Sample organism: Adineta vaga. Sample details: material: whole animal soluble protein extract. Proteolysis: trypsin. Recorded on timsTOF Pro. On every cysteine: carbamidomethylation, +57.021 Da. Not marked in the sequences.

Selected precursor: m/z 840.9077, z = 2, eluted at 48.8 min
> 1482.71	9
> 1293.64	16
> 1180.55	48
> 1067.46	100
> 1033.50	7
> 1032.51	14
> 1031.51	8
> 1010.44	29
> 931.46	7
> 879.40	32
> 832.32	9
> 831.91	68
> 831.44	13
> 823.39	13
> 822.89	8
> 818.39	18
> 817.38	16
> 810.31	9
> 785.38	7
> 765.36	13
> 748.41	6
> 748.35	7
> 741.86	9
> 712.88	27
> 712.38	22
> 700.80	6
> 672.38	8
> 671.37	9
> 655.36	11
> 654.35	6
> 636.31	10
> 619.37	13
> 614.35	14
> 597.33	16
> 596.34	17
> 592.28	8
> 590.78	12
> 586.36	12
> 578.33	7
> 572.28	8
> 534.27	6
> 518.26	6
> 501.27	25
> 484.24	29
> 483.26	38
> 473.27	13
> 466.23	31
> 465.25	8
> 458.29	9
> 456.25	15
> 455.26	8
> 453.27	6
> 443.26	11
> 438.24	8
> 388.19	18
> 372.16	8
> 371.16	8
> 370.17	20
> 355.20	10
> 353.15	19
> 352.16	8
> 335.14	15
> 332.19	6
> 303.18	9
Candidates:
* QASTILGMNETMTGAR	99%
Modified residues: none
Calculated mass: 1679.7971 Da
Share of listed intensity explained: 57%
Backbone bonds with an ion: 8 of 15
Measured neutral mass: 1679.801 Da
Fragment ions:
> 1482.71	9 = n/a
> 1293.64	16 = y12
> 1180.55	48 = y11
> 1067.46	100 = y10
> 1033.50	7 = n/a
> 1032.51	14 = n/a
> 1031.51	8 = n/a
> 1010.44	29 = y9
> 931.46	7 = n/a
> 879.40	32 = y8
> 832.32	9 = n/a
> 831.91	68 = precursor-H2O++
> 831.44	13 = n/a
> 823.39	13 = n/a
> 822.89	8 = n/a
> 818.39	18 = n/a
> 817.38	16 = n/a
> 810.31	9 = n/a
> 785.38	7 = b8-NH3
> 765.36	13 = y7
> 748.41	6 = n/a
> 748.35	7 = n/a
> 741.86	9 = n/a
> 712.88	27 = n/a
> 712.38	22 = n/a
> 700.80	6 = n/a
> 672.38	8 = n/a
> 671.37	9 = b7
> 655.36	11 = n/a
> 654.35	6 = b7-NH3
> 636.31	10 = y6
> 619.37	13 = n/a
> 614.35	14 = b6
> 597.33	16 = b6-NH3
> 596.34	17 = b6-H2O
> 592.28	8 = n/a
> 590.78	12 = y11++
> 586.36	12 = a6
> 578.33	7 = n/a
> 572.28	8 = n/a
> 534.27	6 = n/a
> 518.26	6 = n/a
> 501.27	25 = b5
> 484.24	29 = b5-NH3
> 483.26	38 = b5-H2O
> 473.27	13 = a5
> 466.23	31 = n/a
> 465.25	8 = n/a
> 458.29	9 = n/a
> 456.25	15 = n/a
> 455.26	8 = n/a
> 453.27	6 = n/a
> 443.26	11 = n/a
> 438.24	8 = n/a
> 388.19	18 = b4
> 372.16	8 = n/a
> 371.16	8 = b4-NH3
> 370.17	20 = b4-H2O
> 355.20	10 = n/a
> 353.15	19 = n/a
> 352.16	8 = n/a
> 335.14	15 = n/a
> 332.19	6 = n/a
> 303.18	9 = y3